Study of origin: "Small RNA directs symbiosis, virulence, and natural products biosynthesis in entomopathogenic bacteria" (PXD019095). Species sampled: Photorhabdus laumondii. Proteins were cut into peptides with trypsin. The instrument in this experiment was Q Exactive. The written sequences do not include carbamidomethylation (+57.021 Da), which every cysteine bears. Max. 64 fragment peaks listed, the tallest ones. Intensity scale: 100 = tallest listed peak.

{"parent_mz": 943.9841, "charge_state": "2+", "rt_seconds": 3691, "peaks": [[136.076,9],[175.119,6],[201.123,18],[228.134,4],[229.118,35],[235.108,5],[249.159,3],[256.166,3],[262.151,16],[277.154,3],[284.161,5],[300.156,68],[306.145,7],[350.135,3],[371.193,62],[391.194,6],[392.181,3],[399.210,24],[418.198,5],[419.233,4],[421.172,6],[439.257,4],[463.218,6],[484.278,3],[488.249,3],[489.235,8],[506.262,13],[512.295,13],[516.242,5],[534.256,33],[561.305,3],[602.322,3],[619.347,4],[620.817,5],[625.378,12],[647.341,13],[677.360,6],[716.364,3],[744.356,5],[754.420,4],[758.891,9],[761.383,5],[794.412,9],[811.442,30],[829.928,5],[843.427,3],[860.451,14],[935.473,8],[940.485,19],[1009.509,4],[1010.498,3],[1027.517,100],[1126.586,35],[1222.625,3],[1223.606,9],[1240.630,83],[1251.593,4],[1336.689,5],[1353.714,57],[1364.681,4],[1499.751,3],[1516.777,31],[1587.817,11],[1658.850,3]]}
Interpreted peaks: Imm-Y = 136.076 | y(1) = 175.119 | a(2) = 201.123 | LN internal = 228.134 | b(2) = 229.118 | AY internal = 235.108 | YL-CO internal = 249.159 | LAA internal = 256.166 | y(2) = 262.151 | YL internal = 277.154 | b(3) = 300.156 | AAY internal = 306.145 | b(4) = 371.193 | YLN internal = 391.194 | y(3) = 399.210 | LAAY internal = 419.233 | a(5) = 506.262 | y(4) = 512.295 | b(5)-H2O = 516.242 | b(5) = 534.256 | a(6) = 619.347 | y(11)²⁺ = 620.817 | y(5) = 625.378 | b(6) = 647.341 | y(12)²⁺ = 677.360 | b(7)-NH3 = 744.356 | y(6) = 754.420 | y(13)²⁺ = 758.891 | b(7) = 761.383 | y(14)²⁺ = 794.412 | y(7) = 811.442 | y(15)²⁺ = 829.928 | b(8)-NH3 = 843.427 | b(8) = 860.451 | prec-NH3²⁺ = 935.473 | y(8) = 940.485 | y(9)-H2O = 1009.509 | y(9)-NH3 = 1010.498 | y(9) = 1027.517 | y(10) = 1126.586 | y(11)-H2O = 1222.625 | y(11)-NH3 = 1223.606 | y(11) = 1240.630 | y(12)-NH3 = 1336.689 | y(12) = 1353.714 | y(13)-NH3 = 1499.751 | y(13) = 1516.777 | y(14) = 1587.817 | y(15) = 1658.850
First choice: DLAAYLNVSEGELLHSR 0.99
Elemental formula: C82H131N23O28 | Precursor error: +0.1 ppm | Organism: Photorhabdus laumondii | Stretches of unproven order: D1-L2